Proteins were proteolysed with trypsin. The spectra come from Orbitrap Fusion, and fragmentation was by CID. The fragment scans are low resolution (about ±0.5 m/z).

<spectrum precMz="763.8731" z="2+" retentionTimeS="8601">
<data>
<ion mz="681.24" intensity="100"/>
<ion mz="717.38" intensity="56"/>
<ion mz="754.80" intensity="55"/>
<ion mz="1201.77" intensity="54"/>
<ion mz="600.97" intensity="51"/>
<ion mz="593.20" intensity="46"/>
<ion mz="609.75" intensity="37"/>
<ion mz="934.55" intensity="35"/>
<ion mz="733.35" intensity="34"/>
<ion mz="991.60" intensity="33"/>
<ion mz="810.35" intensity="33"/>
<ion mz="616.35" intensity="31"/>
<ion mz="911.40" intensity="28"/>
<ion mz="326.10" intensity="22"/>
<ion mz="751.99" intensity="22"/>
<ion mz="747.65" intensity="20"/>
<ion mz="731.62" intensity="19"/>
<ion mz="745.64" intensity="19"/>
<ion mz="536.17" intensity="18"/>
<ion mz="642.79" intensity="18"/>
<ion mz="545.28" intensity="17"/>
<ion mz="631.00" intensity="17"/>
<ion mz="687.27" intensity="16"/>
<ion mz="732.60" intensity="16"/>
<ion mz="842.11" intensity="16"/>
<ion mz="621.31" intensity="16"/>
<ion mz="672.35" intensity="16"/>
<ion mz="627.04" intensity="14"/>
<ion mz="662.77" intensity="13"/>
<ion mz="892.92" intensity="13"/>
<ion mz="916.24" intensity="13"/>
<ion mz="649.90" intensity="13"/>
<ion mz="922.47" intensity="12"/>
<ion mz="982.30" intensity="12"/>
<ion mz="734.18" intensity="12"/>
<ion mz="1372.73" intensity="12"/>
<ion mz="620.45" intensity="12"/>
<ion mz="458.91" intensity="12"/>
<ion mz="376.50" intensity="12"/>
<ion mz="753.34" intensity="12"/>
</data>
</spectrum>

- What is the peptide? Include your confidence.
    (+229.16)-AMLATGC(+57.02)GPLC(+57.02)F (confidence 99%)

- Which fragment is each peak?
  326.10 = y2 | 536.17 = y4 | 545.28 = b3 | 593.20 = y5 | 616.35 = b4 | 717.38 = b5 | 753.34 = y6 | 754.80 = precursor-H2O++ | 810.35 = y7 | 911.40 = y8 | 934.55 = b7 | 982.30 = y9 | 991.60 = b8 | 1201.77 = b10

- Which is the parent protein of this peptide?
  Histone H3 methyltransferase complex and RNA cleavage factor II complex (PAPYR_3031, A0ABQ8UNM3), residues 321 to 332.

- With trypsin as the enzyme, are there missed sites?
  Zero.

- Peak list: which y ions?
  y2, y4, y5, y6, y7, y8 and y9.

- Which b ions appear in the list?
  b3, b4, b5, b7, b8 and b10.